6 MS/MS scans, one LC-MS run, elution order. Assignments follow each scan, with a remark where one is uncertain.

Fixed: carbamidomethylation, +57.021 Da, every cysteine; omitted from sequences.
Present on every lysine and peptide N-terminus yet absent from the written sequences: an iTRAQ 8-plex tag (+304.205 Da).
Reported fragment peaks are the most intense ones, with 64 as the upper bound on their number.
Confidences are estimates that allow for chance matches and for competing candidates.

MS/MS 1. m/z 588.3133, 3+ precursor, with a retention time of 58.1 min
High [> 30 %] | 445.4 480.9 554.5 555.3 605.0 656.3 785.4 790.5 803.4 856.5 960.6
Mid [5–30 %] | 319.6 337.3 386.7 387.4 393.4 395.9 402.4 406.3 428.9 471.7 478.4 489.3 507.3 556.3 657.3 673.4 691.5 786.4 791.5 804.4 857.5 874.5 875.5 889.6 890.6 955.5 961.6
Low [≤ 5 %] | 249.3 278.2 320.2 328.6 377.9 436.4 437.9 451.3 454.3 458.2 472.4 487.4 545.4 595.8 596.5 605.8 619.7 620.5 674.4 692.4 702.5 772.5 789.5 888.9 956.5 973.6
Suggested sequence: no peptide assigned
Measured neutral mass: 1761.918 Da

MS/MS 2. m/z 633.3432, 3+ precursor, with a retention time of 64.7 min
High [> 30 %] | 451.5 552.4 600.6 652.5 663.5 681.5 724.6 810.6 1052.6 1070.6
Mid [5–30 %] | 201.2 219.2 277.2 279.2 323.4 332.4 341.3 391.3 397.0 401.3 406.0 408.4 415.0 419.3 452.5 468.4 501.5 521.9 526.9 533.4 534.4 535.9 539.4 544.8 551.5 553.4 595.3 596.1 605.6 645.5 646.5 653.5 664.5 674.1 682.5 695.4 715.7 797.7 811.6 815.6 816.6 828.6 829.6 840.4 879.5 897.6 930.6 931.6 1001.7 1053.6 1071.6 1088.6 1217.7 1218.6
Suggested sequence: YALYDAS[Dehydrated]FETK, probability 0.75 or YALYDASFE[Dehydrated]TK, probability 0.15
Measured neutral mass: 1897.008 Da
Peak assignments for the leading candidate: {"341.3": "y3++", "415.0": "y4++", "451.5": "y1", "452.5": "y1 M+1", "468.4": "b1", "501.5": "b6++", "526.9": "b7-H2O++", "533.4": "y7-H2O++", "534.4": "y2-H2O", "535.9": "b7++", "539.4": "b2", "552.4": "y2", "553.4": "y2 M+1", "600.6": "b8-H2O++", "652.5": "b3", "653.5": "b3 M+1", "663.5": "y3-H2O", "664.5": "y3-H2O M+1", "674.1": "b9++", "681.5": "y3", "682.5": "y3 M+1", "724.6": "b10++", "810.6": "y4-H2O", "811.6": "y4-H2O M+1", "815.6": "b4", "816.6": "b4 M+1", "828.6": "y4", "829.6": "y4 M+1", "879.5": "y5-H2O", "897.6": "y5", "930.6": "b5", "931.6": "b5 M+1", "1001.7": "b6", "1052.6": "b7-H2O", "1053.6": "b7-H2O M+1", "1070.6": "b7", "1071.6": "b7 M+1", "1217.7": "b8", "1218.6": "b8 M+1"}

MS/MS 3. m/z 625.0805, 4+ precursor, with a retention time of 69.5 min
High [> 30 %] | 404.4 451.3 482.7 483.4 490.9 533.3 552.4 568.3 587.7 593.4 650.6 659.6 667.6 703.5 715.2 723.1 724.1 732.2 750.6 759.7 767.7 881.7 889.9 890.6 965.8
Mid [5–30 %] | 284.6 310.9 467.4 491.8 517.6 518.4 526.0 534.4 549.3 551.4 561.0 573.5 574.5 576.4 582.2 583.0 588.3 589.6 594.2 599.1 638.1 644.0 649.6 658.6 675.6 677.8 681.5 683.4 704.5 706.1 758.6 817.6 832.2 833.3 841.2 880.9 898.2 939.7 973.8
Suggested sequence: VEAVNM[Oxidation]AEGIIH[Oxidation]DTETK, probability 0.65 or another sequence or form, probability 0.35
Measured neutral mass: 2496.293 Da
Peak assignments: {"404.4": "b1", "451.3": "y1", "526.0": "y6++", "533.3": "b2", "552.4": "y2", "576.4": "a3", "667.6": "y9++", "681.5": "y3", "703.5": "b4", "704.5": "b4 M+1", "732.2": "y10++", "767.7": "y11++", "817.6": "b5", "841.2": "y12++", "898.2": "y13++"}

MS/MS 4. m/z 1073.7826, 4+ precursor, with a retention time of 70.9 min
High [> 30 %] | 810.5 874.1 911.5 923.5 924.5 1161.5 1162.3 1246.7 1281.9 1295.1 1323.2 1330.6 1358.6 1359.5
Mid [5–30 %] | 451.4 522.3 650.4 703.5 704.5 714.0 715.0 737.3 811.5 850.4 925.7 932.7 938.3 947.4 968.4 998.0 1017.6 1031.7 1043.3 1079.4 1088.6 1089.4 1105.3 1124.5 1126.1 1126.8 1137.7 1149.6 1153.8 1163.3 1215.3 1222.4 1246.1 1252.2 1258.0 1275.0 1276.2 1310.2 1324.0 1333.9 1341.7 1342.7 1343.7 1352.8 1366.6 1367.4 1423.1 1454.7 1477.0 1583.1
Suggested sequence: AIVDCGFEHPSEVQH[Oxidation]ECIPQAILGM[Oxidation]DVLCQAK, probability 0.15 or AIVDCGFEHP[Oxidation]SEVQHECIPQAILGM[Oxidation]DVLCQAK, probability 0.10 or AIVDCGFEH[Oxidation]PSEVQHECIPQAILGM[Oxidation]DVLCQAK, probability 0.05 or another sequence or form, probability 0.70
Measured neutral mass: 4291.101 Da
Peak assignments for the leading candidate: {"451.4": "y1", "522.3": "y2", "650.4": "y3", "703.5": "b4", "704.5": "b4 M+1", "810.5": "y4", "811.5": "y4 M+1", "923.5": "y5", "924.5": "y5 M+1", "932.7": "y14++", "1137.7": "y7", "1149.6": "b17-H2O++", "1215.3": "b18++", "1341.7": "y9", "1342.7": "y9 M+1", "1454.7": "y10"}

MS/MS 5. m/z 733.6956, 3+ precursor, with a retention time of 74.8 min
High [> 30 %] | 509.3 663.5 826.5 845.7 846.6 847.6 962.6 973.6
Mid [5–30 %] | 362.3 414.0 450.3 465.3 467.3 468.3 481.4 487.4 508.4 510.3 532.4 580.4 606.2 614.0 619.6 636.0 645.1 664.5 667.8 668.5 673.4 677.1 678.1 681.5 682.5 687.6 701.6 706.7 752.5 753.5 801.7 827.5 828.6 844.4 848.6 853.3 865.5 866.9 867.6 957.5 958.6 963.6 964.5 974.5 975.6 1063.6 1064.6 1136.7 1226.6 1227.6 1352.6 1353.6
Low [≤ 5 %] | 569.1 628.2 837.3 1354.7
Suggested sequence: unidentified
Measured neutral mass: 2198.065 Da

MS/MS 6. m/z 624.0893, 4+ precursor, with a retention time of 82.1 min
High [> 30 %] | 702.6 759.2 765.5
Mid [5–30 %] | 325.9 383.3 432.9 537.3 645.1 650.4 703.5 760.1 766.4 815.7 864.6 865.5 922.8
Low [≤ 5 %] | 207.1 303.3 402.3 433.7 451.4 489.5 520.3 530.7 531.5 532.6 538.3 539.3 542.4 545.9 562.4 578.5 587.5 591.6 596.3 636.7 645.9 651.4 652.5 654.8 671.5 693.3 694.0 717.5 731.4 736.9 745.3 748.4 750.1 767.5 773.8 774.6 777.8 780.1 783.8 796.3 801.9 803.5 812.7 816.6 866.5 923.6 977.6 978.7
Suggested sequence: TRLQQELDDLLVDLD[Dehydrated]HQR, probability 0.85 or another sequence or form, probability 0.15
Matched intensity: 80%
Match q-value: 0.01
From protein: Myosin-9 (Myh9, Q62812)
Measured neutral mass: 2492.328 Da
Peak assignments: {"303.3": "y2", "325.9": "y5++", "383.3": "y6++", "432.9": "y7++", "489.5": "y8++", "537.3": "y4", "538.3": "y4 M+1", "587.5": "b7++", "645.1": "b8++ or y16+++", "650.4": "y5", "651.4": "y5 M+1", "702.6": "b9++", "748.4": "y6-NH3", "750.1": "b10-H2O++", "759.2": "b10++", "765.5": "y6", "766.4": "y6 M+1", "815.7": "b11++", "864.6": "y7", "865.5": "y7 M+1", "922.8": "b13++", "977.6": "y8", "978.7": "y8 M+1"}

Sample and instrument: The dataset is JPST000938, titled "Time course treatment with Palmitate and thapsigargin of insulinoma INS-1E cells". Sample origin: Rattus rattus. Recorded for this sample: material: INS-1E insulinoma cells; strain: INS-1E. The proteins were cleaved with trypsin. Measured on LTQ Orbitrap Velos (CID). Fragment tolerance: 0.5 m/z.